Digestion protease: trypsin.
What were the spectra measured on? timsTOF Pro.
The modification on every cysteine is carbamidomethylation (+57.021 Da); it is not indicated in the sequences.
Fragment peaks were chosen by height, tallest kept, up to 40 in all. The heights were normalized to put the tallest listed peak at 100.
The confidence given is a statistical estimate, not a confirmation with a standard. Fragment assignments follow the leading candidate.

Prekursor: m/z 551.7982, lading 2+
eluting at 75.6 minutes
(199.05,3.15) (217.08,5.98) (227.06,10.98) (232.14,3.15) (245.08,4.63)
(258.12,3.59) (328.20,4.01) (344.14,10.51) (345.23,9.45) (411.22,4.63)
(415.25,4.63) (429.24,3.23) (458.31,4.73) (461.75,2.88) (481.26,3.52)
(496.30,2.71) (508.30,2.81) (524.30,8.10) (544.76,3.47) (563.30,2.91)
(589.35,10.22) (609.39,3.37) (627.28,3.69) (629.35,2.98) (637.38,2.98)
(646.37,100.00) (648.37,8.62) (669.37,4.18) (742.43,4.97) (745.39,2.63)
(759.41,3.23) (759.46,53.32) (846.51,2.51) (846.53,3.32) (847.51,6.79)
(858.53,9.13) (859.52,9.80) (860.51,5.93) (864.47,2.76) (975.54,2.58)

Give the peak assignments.
232.14 = y2, 345.23 = y3, 458.31 = y4, 589.35 = y5, 646.37 = y6, 759.46 = y7, 858.53 = y8, 245.08 = b2, 344.14 = b3, 328.20 = y3-17, 629.35 = y6-17, 742.43 = y7-17, 227.06 = b2-18, 627.28 = b6-18, 217.08 = a2, 859.52 = y8 M+1

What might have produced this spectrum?
EDVIGMIIGR
Certainty: very strong, 99%

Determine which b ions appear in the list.
b2 and b3.

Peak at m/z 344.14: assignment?
mz=344.14; ion=b3; description=the first 3 residues (EDV), charge 1+

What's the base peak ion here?
mz=646.37; ion=y6; description=the last 6 residues (GMIIGR), charge 1+

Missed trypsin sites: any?
No site was missed.